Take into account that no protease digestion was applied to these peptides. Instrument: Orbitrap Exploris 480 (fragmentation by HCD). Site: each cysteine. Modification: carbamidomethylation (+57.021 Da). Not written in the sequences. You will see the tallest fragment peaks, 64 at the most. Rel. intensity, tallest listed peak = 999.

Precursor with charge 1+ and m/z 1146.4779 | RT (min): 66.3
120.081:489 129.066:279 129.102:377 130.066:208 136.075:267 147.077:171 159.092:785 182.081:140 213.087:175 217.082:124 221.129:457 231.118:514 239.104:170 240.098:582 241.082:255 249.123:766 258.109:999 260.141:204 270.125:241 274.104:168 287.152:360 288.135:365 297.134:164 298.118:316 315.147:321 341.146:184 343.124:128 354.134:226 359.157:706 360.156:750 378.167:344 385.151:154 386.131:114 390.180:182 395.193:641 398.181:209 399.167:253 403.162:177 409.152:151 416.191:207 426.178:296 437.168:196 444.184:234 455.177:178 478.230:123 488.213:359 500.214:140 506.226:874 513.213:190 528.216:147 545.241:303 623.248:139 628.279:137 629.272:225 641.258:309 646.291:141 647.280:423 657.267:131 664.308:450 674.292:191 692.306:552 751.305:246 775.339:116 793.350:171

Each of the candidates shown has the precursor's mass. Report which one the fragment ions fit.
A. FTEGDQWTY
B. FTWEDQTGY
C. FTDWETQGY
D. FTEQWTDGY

Final answer: D, FTEQWTDGY.

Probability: 99%
Ion assignments: 182.081 [y1], 239.104 [y2], 354.134 [y3], 455.177 [y4], 641.258 [y5], 249.123 [b2], 378.167 [b3], 506.226 [b4], 692.306 [b5], 793.350 [b6], 437.168 [y4-H2O], 623.248 [y5-H2O], 751.305 [y6-H2O], 488.213 [b4-H2O], 674.292 [b5-H2O], 775.339 [b6-H2O], 221.129 [a2], 478.230 [a4], 664.308 [a5], 274.104 [int TDG], 341.146 [int TEQ-H2O], 359.157 [int TEQ], 385.151 [int WTD-H2O], 398.181 [int QWT-H2O], 403.162 [int WTD], 416.191 [int QWT], 120.081 [imm. F], 136.075 [imm. Y], 159.092 [imm. W]